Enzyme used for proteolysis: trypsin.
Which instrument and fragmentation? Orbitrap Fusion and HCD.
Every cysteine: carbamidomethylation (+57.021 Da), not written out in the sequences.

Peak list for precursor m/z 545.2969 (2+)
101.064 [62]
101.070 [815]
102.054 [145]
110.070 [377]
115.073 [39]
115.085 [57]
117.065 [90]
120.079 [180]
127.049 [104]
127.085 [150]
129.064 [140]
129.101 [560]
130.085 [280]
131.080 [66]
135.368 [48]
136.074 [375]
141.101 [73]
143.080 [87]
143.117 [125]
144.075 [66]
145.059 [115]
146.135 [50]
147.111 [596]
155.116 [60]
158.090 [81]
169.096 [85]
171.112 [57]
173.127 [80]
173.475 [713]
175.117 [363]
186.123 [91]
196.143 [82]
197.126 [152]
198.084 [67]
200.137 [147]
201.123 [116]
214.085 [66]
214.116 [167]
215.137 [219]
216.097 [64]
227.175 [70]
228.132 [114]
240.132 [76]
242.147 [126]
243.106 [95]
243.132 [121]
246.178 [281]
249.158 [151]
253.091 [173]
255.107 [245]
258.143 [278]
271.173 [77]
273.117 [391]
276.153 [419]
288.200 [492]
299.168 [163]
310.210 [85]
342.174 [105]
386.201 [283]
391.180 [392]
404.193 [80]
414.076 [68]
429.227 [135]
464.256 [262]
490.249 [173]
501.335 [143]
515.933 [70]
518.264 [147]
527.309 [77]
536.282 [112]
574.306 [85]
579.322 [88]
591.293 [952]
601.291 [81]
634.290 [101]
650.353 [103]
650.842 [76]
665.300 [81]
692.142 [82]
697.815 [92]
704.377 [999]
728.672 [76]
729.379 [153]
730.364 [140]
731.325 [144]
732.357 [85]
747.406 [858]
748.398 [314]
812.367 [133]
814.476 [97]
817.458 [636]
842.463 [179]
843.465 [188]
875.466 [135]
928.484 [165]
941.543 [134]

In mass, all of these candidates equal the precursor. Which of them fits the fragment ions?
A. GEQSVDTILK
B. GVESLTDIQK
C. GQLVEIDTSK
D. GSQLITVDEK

Best fit: D
Matching the b and y ions to the spectrum gives 1 for A, 1 for B, 2 for C and 10 for D.

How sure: 90%
Peak identities: 101.070 -> imm Q; 102.054 -> imm E; 117.065 -> a2; 127.049 -> b2-H2O; 129.101 -> y1-H2O; 130.085 -> y1-NH3; 145.059 -> b2; 147.111 -> y1; 255.107 -> b3-H2O; 258.143 -> y2-H2O; 273.117 -> b3; 276.153 -> y2; 386.201 -> b4; 391.180 -> y3; 464.256 -> y8-H2O++; 490.249 -> y4; 536.282 -> parent-H2O++; 591.293 -> y5; 704.377 -> y6; 817.458 -> y7; 928.484 -> y8-NH3